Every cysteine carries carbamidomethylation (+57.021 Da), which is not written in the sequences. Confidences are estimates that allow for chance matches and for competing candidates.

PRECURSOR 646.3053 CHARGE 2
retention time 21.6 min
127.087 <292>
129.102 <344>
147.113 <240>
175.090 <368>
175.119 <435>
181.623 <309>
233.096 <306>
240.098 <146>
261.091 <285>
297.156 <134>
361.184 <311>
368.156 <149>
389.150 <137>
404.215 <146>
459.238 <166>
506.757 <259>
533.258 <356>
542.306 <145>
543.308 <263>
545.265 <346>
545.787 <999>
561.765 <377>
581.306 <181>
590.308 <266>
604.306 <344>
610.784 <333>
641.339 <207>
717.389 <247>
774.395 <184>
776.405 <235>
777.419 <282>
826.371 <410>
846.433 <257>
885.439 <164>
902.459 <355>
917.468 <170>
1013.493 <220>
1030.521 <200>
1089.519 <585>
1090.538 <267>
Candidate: AMGDAEIKDGER, 99%
Chemical formula: C51H86N16O21S | Monoisotopic mass: 1290.5874 Da | Precursor error: +6.7 ppm | Intensity explained: 31% | Cleavages seen: 8 of 11 | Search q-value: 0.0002 | Residues the ladder does not order: G3-D4, K8-D9, G10-E11
Matched peaks:
127.087 <292> [?]
129.102 <344> [?]
147.113 <240> [?]
175.090 <368> [a2]
175.119 <435> [y1]
181.623 <309> [?]
233.096 <306> [?]
240.098 <146> [?]
261.091 <285> [?]
297.156 <134> [?]
361.184 <311> [y3]
368.156 <149> [?]
389.150 <137> [?]
404.215 <146> [?]
459.238 <166> [y8 2+]
506.757 <259> [?]
533.258 <356> [?]
542.306 <145> [?]
543.308 <263> [?]
545.265 <346> [y10 2+]
545.787 <999> [?]
561.765 <377> [?]
581.306 <181> [?]
590.308 <266> [?]
604.306 <344> [y5]
610.784 <333> [y11 2+]
641.339 <207> [?]
717.389 <247> [y6]
774.395 <184> [?]
776.405 <235> [?]
777.419 <282> [?]
826.371 <410> [?]
846.433 <257> [y7]
885.439 <164> [?]
902.459 <355> [?]
917.468 <170> [y8]
1013.493 <220> [?]
1030.521 <200> [?]
1089.519 <585> [y10]
1090.538 <267> [?]
Likely also present: MEQQQLEEQK [z=2] - y1 147.11, b2 261.09, b3 389.15, y3 404.22, y4 533.26, y7 902.46, y8 1030.52

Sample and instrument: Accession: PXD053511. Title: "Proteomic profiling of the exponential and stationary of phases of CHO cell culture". Sample organism: Cricetulus griseus. The sample: strain: CHO-K1GS (non-antibody producing); material: cell pellet; medium: CD FortiCHO with 4 mM L-glutamine; treatment: cycloheximide before harvest; dose: 100 µg/ml for 5 min; time: 96 h (exponential phase). Proteolysis: trypsin. The instrument in this experiment was Orbitrap Eclipse; ions were fragmented by HCD.